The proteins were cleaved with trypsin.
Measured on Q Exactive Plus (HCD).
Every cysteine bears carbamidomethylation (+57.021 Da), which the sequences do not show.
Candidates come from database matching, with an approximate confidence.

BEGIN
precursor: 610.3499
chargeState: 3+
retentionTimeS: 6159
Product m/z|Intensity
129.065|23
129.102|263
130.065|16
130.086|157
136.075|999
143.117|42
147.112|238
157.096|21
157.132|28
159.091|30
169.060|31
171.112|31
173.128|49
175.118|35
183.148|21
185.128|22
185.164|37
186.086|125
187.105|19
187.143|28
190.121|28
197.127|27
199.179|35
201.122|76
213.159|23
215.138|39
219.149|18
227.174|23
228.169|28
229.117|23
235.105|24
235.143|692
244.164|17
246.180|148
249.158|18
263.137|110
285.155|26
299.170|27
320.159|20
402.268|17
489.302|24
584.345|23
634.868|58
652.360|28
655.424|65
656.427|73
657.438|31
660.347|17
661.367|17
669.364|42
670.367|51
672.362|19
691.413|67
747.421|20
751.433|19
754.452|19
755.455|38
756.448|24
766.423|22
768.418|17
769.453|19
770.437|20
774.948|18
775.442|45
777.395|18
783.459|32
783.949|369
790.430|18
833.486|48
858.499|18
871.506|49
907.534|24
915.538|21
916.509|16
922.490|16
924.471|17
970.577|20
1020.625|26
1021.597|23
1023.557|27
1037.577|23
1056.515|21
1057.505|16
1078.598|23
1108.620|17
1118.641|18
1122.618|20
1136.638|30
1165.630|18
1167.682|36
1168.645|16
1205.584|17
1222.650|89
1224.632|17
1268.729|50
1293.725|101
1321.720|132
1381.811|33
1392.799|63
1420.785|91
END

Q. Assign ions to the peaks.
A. 147.112 (y1 +K) | 246.180 (y2 +V) | 173.128 (y3++ +V) | 402.268 (y4 +G) | 489.302 (y5 +S) | 652.360 (y6 +Y) | 751.433 (y7 +V) | 907.534 (y8 +R) | 1167.682 (y10 +FI) | 584.345 (y10++) | 1268.729 (y11 +T) | 634.868 (y11++) | 1381.811 (y12 +L) | 691.413 (y12++) | 783.949 (y14++ +GQ) | 833.486 (y15++ +V) | 263.137 (b2 +YV) | 320.159 (b3 +G) | 922.490 (b8) | 1078.598 (b9 +R) | 129.102 (y1-H2O) | 130.086 (y1-NH3) | 228.169 (y2-H2O) | 774.948 (y14-H2O++) | 775.442 (y14-NH3++) | 235.143 (a2) | 157.096 (int VG) | 186.086 (int GQ) | 187.143 (int LT-CO) | 197.127 (int LT-H2O) | 215.138 (int LT) | 285.155 (int VGQ) | 299.170 (int GQL) | 136.075 (immonium Y)

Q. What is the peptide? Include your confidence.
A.
- YVGQLTFIRVYSGVVK | 99%

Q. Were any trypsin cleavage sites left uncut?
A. 1, namely after R9.